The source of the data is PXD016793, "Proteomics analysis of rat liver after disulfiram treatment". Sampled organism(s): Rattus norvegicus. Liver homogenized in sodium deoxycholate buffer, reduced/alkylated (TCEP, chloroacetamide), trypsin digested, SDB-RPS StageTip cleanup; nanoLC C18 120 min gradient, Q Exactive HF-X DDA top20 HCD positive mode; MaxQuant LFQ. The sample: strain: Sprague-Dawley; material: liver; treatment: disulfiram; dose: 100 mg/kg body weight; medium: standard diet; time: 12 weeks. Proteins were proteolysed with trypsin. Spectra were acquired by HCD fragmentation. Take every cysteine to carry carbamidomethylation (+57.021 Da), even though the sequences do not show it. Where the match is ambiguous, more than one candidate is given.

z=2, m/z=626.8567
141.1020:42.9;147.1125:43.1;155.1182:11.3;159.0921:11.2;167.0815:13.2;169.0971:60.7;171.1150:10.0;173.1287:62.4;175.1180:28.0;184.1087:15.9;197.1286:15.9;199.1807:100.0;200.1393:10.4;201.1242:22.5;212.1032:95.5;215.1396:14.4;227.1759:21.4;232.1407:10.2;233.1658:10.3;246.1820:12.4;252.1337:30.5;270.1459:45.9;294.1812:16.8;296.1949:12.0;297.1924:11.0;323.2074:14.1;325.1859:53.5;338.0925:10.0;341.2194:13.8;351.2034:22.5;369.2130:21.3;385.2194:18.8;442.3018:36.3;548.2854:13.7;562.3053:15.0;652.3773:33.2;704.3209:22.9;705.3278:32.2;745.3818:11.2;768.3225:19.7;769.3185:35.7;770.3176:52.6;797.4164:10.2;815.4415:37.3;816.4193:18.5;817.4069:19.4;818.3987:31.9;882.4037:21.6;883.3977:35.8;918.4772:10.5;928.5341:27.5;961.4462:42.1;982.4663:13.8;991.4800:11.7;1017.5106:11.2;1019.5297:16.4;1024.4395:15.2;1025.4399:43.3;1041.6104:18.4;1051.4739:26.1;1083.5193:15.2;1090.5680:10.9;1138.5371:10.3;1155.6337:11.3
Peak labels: 147.1125 y1; 385.2194 y3; 652.3773 y6; 815.4415 y7; 1041.6104 y9; 212.1032 b2; 325.1859 b3; 184.1087 a2; 297.1924 a3; 341.2194 int NIL
ID: PNILYGPLHTK
Confidence: 99%
Other contenders: -
Mods: none | Elemental formula: C59H93N15O15 | Theoretical neutral mass: 1251.6976 Da | Precursor mass error: +1.0 ppm | Backbone bonds with an ion: 6 of 10 | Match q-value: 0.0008 | Protein match: Alpha-aminoadipic semialdehyde dehydrogenase (Aldh7a1, Q64057) | Neutral mass: 1251.699 Da | Peptide ends: one end was not made by the enzyme